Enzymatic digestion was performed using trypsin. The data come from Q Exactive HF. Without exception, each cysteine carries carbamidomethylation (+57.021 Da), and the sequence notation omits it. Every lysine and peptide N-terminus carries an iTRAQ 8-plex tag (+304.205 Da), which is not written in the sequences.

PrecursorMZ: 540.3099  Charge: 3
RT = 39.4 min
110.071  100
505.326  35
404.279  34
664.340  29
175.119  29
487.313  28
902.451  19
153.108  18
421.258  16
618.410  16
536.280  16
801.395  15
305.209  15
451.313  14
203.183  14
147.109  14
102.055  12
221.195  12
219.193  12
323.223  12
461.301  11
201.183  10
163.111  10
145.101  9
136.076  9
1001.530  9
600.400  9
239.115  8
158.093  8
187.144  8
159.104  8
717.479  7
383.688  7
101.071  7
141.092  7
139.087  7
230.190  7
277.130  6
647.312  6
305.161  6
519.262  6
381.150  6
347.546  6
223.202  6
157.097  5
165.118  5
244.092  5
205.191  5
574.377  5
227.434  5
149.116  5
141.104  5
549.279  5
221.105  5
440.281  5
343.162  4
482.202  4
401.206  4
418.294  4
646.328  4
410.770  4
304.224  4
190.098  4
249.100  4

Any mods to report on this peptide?
No modifications to list.

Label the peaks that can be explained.
imm. Q at 101.071 | imm. H at 110.071 | y1-NH3+ at 158.093 | y1+ at 175.119 | internal-TH-H2O at 221.105 | internal-TH at 239.115 | internal-QD at 244.092 | y2-NH3+ at 305.161 | tag ion at 305.209 | internal-QDV at 343.162 | internal-HQD at 381.150 | y6++ at 401.206 | b1+ at 404.279 | y3+ at 421.258 | internal-THQD at 482.202 | b2-H2O+ at 487.313 | b2+ at 505.326 | y4-NH3+ at 519.262 | y4+ at 536.280 | b3-H2O+ at 600.400 | b3+ at 618.410 | y5-H2O+ at 646.328 | y5-NH3+ at 647.312 | y5+ at 664.340 | b4+ at 717.479 | y6+ at 801.395 | y7+ at 902.451 | y8+ at 1001.530

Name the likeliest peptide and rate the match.
VTIVTHQDVFR, 99%

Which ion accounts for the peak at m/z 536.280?
The ion observed at m/z 536.280 is y4+. It represents the last 4 residues (DVFR), charge 1+.

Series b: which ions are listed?
b1, b2, b3 and b4.